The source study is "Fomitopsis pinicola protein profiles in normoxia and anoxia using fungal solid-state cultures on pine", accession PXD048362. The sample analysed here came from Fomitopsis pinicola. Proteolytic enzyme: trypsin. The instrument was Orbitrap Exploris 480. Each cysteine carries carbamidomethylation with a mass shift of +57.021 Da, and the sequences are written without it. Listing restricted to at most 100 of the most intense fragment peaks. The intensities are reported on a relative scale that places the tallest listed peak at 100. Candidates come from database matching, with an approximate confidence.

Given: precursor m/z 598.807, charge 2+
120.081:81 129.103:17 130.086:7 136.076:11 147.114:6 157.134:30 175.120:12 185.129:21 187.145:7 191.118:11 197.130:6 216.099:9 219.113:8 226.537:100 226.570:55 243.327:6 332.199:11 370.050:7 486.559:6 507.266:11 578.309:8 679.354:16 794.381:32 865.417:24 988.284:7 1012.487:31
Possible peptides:
#1 ALFADTAFNAR (confidence 99%)
Mods: none
From protein: threonine synthase (FOMPIDRAFT_1035557, S8EFZ7)
Neutral mass: 1195.599 Da
Stretches of unproven order: A1-L2, F8-A10
Fragment matches: 120.081 (imm F), 157.134 (a2), 175.120 (y1), 185.129 (b2), 191.118 (int(FA-CO)), 219.113 (int(FA)), 332.199 (b3), 507.266 (y4), 578.309 (y5), 679.354 (y6), 794.381 (y7), 865.417 (y8), 1012.487 (y9)